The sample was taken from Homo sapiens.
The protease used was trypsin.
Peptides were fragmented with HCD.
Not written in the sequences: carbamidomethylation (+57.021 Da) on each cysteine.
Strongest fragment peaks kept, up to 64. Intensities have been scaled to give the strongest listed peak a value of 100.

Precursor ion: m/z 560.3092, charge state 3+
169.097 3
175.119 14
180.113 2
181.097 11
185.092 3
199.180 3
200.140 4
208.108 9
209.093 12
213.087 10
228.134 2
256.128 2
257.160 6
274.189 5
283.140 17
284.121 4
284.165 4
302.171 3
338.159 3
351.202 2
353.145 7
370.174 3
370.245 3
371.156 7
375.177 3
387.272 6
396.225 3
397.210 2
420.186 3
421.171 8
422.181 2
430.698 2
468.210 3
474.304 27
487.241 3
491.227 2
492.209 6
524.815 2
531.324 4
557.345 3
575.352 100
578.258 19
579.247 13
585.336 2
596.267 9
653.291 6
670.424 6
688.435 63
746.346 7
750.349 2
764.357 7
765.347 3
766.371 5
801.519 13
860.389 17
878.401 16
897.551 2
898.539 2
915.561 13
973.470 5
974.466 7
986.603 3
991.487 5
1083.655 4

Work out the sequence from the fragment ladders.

Precursor: m/z 560.3092; charge: 3+; neutral mass: 1677.906 Da.

y series (read from the C-terminus; start 19.018, water plus a proton):
y1 175.119: +156.101 = R
y2 274.189: +99.070 = V
y3 387.272: +113.083 = L/I
y4 474.304: +87.032 = S
y5 575.352: +101.048 = T
y6 688.435: +113.083 = L/I
y7 801.519: +113.084 = L/I
y8 915.561: +114.042 = N
y9 986.603: +71.042 = A
y10 1083.655: +97.052 = P
MH+ exceeds the last y ion by 595.26, corresponding to residues left unassigned

b ions read from the N-terminal end; the starting point is a proton (1.007):
b 596.267: +595.260 = residues left unassigned
b 764.357: +168.090 = a gap (could be A + P, in either order)
b 878.401: +114.044 = N
b 991.487: +113.086 = L/I

These singly charged ions give only part of the sequence: <595.260>PANLLTSLVR. L is written for L/I.

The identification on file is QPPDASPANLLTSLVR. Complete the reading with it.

595.260 Da is QPPDAS, whose residues add up to 595.260.
Its calculated mass is 1677.905 Da, and the precursor gives 1677.906.

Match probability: 99%
Fragment annotation: 169.097 -> int. PA; 175.119 -> y1; 185.092 -> int. SP; 200.140 -> int. NL-CO; 208.108 -> b2-H2O; 209.093 -> b2-NH3; 213.087 -> int. PD; 228.134 -> int. NL; 256.128 -> int. ASP; 257.160 -> y2-NH3; 274.189 -> y2; 283.140 -> int. PAN; 302.171 -> int. LTS; 370.174 -> int. SPAN; 370.245 -> y3-NH3; 371.156 -> int. PDAS; 387.272 -> y3; 396.225 -> int. PANL; 420.186 -> b4-H2O; 421.171 -> b4-NH3; 468.210 -> int. PPDAS; 474.304 -> y4; 491.227 -> b5-H2O; 492.209 -> b5-NH3; 557.345 -> y5-H2O; 575.352 -> y5; 578.258 -> b6-H2O; 579.247 -> b6-NH3; 596.267 -> b6; 670.424 -> y6-H2O; 688.435 -> y6; 746.346 -> b8-H2O; 764.357 -> b8; 801.519 -> y7; 860.389 -> b9-H2O; 878.401 -> b9; 897.551 -> y8-H2O; 898.539 -> y8-NH3; 915.561 -> y8; 973.470 -> b10-H2O; 974.466 -> b10-NH3; 986.603 -> y9; 991.487 -> b10; 1083.655 -> y10